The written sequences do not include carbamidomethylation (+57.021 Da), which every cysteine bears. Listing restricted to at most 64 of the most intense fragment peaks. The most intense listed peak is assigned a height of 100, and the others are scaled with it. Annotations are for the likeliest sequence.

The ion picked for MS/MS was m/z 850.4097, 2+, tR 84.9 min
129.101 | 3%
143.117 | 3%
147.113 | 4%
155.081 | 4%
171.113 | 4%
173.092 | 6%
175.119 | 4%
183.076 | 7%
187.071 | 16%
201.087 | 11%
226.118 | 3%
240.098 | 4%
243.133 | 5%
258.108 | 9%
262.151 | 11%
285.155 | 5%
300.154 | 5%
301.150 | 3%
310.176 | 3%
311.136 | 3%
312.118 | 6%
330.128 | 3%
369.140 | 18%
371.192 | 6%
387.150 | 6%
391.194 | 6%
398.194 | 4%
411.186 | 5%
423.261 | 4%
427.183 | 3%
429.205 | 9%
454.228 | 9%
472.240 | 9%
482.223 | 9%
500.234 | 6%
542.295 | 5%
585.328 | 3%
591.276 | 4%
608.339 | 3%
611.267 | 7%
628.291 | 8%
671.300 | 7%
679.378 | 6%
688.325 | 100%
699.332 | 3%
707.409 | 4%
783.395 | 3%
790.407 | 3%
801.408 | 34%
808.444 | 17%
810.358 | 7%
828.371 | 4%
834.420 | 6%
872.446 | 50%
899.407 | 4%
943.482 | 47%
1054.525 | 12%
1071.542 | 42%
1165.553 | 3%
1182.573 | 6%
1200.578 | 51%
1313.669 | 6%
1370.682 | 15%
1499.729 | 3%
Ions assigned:
- y1, 175.119
- y11, 1200.578
- y14, 1499.729
- b2, 201.087
- b4, 371.192
- b5, 500.234
- b8, 801.408
- y11-H2O, 1182.573
- b2-H2O, 183.076
- b5-H2O, 482.223
- b8-H2O, 783.395
- a2, 173.092
- a5, 472.240
- internal-AVE, 300.154
- internal-PDEPAT, 611.267
Possible peptides:
1) EAAVETLSPDEPATNR	0.90
Formula: C70H114N20O29
Theoretical neutral mass: 1698.8061 Da
Explained intensity: 24%
Backbone bonds with an ion: 5 of 15
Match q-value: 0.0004
Taxon: Rattus norvegicus
Precursor neutral mass: 1698.805 Da
Order taken from the database: E1-A2, A3-V4, T6-S8, P9-N15

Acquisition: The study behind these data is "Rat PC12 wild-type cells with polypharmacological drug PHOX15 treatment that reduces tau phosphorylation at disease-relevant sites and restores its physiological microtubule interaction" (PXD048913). Source species: Rattus norvegicus. Protein digestion was performed with trypsin. The peptides were measured on Q Exactive.